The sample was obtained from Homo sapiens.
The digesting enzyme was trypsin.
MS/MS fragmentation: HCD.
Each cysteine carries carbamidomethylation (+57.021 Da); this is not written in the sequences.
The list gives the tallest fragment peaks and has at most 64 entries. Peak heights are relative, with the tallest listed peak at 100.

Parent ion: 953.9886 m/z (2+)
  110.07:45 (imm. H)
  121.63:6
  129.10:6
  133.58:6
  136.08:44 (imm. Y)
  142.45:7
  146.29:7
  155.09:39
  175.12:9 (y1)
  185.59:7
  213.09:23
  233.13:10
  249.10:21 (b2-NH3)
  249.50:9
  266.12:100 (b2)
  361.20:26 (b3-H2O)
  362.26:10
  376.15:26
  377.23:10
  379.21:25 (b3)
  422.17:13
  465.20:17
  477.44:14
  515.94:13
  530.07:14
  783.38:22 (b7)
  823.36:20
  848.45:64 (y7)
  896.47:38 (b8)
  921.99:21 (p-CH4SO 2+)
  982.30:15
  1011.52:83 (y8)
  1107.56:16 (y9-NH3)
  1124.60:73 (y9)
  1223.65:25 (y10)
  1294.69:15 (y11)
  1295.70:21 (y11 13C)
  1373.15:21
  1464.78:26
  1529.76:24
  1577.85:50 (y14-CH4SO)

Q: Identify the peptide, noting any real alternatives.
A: HQISM(ox)AVIYPFMQGLR
Est. probability: 0.99